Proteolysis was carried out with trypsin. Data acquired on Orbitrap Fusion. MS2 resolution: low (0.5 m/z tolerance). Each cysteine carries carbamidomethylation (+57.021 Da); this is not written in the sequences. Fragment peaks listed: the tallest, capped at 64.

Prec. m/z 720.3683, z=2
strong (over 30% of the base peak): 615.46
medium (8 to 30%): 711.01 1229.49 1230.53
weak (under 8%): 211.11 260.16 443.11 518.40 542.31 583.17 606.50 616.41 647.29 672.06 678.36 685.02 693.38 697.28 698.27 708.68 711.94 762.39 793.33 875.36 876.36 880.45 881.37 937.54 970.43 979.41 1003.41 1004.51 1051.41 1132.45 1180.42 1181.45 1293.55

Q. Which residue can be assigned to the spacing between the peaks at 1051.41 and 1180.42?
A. The observed gap, 129.01, agrees with the residue mass of glutamate (E), 129.04.

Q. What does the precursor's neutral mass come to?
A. 1438.722 Da, found by subtracting 1.00728 from the m/z and multiplying the difference by 2.

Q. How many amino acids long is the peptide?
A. 12 residues long.

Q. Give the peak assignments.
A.
260.16	y2
647.29	y5
762.39	y6
875.36	y7
1003.41	y8
1229.49	y10
615.46	y10 2+
672.06	y11 2+
211.11	b2
678.36	b6
793.33	b7
1051.41	b9
1180.42	b10
1293.55	b11
711.01	precursor-H2O 2+
876.36	y7 iso1
1004.51	y8 iso1
1181.45	b10 iso1
1230.53	y10 iso1

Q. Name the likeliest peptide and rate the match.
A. PLPEQLDEEEIK (almost certain)

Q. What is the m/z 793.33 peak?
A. The peak at m/z 793.33 belongs to b7, i.e. the first 7 residues (PLPEQLD), charge 1+.

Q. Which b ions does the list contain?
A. b2, b6, b7, b9, b10 and b11.

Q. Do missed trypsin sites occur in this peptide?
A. Zero.